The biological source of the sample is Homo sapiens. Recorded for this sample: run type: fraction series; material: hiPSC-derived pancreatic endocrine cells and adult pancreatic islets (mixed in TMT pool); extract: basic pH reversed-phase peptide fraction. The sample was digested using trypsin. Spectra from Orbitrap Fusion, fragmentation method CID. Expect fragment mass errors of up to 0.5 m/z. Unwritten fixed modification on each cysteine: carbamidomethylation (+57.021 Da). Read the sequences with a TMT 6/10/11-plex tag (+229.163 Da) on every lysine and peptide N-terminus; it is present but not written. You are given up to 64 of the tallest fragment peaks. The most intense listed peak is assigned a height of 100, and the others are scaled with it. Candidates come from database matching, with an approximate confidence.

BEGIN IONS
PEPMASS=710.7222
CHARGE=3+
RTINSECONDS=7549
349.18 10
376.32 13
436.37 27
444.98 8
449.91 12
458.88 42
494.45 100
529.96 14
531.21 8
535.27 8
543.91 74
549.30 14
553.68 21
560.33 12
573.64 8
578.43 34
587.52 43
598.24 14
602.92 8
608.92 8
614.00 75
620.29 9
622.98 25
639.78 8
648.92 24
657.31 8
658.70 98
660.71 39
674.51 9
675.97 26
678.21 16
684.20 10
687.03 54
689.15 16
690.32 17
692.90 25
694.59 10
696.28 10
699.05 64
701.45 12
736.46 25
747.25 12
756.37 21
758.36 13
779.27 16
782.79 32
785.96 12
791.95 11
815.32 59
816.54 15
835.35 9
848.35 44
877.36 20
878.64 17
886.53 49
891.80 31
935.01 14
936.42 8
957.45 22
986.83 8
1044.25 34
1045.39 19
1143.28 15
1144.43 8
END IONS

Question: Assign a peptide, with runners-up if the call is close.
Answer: ETAFTHAVSAAGVVNAISR
Confidence in the match: confident

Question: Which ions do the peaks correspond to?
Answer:
* 458.88 = b6^2
* 494.45 = b7^2
* 543.91 = b8^2
* 560.33 = y5
* 578.43 = b9-18^2
* 587.52 = b9^2
* 622.98 = b10^2
* 658.70 = b11^2
* 678.21 = b4
* 687.03 = b12^2
* 736.46 = b13^2
* 758.36 = y7
* 779.27 = b5
* 785.96 = b14^2
* 815.32 = y8
* 878.64 = b16^2
* 886.53 = y18^2 or y9
* 935.01 = b17^2
* 957.45 = y10
* 1044.25 = y11
* 1045.39 = y11 iso1

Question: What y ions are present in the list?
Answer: y5, y7, y8, y10 and y11.

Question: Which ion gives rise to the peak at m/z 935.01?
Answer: m/z 935.01 is b17^2: the first 17 residues (ETAFTHAVSAAGVVNAI), charge 2+.

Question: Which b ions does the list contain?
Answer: b4, b5, b6, b7, b8, b9, b10, b11, b12, b13, b14, b16 and b17.

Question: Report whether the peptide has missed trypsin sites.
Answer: None present.